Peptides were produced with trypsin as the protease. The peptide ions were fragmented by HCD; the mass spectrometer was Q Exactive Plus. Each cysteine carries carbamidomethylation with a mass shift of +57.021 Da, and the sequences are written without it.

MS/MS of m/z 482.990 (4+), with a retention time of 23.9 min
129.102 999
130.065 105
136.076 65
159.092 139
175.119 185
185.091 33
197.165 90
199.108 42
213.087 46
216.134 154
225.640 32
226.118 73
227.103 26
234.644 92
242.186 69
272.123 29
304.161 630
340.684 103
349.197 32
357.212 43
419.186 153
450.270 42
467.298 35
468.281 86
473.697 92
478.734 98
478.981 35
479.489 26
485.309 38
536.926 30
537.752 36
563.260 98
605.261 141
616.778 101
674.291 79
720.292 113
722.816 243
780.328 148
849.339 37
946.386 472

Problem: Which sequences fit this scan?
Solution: KIKDPDASKPEDWDER
P(correct): 0.99

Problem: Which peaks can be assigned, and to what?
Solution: 304.16 is y2 | 946.39 is y7 | 722.82 is y12²⁺ | 175.12 is y1 | 216.13 is int. SK | 419.19 is y3 | 780.33 is y13²⁺ | 605.26 is y4 | 159.09 is immonium W | 720.29 is y5 | 340.68 is b6-NH3²⁺ | 616.78 is y10²⁺ | 563.26 is y14³⁺ | 478.73 is p-NH3⁴⁺ | 473.70 is y7²⁺ | 234.64 is b4-NH3²⁺ | 468.28 is b4-NH3 | 674.29 is y11²⁺ | 242.19 is b2 | 213.09 is int. DP | 357.21 is int. IKD | 199.11 is int. PE-CO | 485.31 is b4 | 849.34 is y6 | 537.75 is y8²⁺ | 478.98 is p-NH3⁴⁺+i | 467.30 is b4-H2O | 185.09 is int. DP-CO | 349.20 is b6²⁺ | 227.10 is int. PE